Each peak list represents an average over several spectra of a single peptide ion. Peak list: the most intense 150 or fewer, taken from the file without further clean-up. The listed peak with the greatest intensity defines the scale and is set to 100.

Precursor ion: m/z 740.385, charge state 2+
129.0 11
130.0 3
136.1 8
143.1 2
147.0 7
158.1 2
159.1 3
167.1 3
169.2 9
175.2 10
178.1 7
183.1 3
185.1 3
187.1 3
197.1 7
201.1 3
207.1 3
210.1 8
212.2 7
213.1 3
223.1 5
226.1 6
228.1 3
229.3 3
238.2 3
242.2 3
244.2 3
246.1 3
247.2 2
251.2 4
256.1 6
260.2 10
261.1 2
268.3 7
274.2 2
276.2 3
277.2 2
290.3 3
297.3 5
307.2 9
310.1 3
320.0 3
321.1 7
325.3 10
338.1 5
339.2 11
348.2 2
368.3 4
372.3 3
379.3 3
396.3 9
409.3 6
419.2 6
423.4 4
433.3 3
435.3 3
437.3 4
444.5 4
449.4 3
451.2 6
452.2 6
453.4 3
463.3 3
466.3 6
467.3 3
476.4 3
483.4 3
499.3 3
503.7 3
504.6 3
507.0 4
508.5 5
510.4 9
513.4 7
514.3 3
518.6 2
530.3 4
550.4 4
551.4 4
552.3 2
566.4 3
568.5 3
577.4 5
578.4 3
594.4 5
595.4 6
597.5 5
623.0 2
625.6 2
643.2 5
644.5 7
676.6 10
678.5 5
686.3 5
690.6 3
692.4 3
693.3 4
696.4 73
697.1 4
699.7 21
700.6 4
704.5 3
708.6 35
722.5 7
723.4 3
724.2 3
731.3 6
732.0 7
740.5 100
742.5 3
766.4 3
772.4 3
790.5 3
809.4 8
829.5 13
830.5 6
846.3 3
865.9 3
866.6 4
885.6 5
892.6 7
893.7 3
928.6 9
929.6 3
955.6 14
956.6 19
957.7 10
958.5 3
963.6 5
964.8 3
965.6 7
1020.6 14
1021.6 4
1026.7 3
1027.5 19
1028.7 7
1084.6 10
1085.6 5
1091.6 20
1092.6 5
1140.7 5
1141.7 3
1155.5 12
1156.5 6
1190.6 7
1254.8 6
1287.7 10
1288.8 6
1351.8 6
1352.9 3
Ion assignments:
y1 175.2
y3 466.3
y4 595.4
y5 708.6
y6 809.4
y7 956.6
y8 1027.5
y9 1084.6
y10 1155.5
y11 1254.8
y12 1351.8
y12(2+) 676.6
b2 226.1
b3 325.3
b4 396.3
b5 453.4
b8 772.4
b9 885.6
b3-H2O 307.2
b4-NH3 379.3
b5-H2O 435.3
b12-H2O 1287.7
a3 297.3
a4 368.3
immonium Y 136.1
y7 13C 957.7
y8 13C 1028.7
y9 13C 1085.6
y10 13C 1156.5
y12 13C 1352.9
Likeliest peptide: KPVAGAM(+15.99)TLEYQR (0.98)
Mods: oxidation on M7
Theoretical neutral mass: 1478.7551 Da

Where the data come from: Organism of origin: Zea mays. Fragmentation was done with HCD. Low-resolution MS/MS; allow 0.5 m/z on fragment masses.